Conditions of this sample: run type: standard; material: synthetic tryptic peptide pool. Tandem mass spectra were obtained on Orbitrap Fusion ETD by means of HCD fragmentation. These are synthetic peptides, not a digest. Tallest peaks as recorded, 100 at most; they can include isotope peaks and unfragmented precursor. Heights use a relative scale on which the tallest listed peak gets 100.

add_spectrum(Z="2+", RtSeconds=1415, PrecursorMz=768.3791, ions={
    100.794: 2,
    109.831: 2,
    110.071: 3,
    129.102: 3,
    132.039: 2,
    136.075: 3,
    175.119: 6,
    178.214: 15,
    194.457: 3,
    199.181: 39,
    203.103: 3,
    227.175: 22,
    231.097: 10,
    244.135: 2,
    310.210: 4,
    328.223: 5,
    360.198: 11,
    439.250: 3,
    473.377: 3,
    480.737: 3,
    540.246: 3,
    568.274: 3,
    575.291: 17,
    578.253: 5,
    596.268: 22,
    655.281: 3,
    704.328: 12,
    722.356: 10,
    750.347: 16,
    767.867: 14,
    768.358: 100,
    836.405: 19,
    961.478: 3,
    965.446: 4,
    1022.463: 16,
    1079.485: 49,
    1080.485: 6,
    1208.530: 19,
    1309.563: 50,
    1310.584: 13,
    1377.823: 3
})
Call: IITEGGENFSQGQR (0.99)
Modified residues: none
Chemical formula: C64H102N20O24
Monoisotopic mass: 1534.7376 Da
Error: +3.9 ppm
Matched intensity: 58%
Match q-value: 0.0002
Precursor neutral mass: 1534.744 Da
Peak annotations: 175.119 y1, 360.198 y3, 575.291 y5, 722.356 y6, 836.405 y7, 965.446 y8, 1022.463 y9, 1079.485 y10, 540.246 y10²⁺, 1208.530 y11, 1309.563 y12, 227.175 b2, 328.223 b3, 310.210 b3-H2O, 439.250 b4-H2O, 199.181 a2, 203.103 internal TE-CO, 231.097 internal TE, 1080.485 y10 M+1, 1310.584 y12 M+1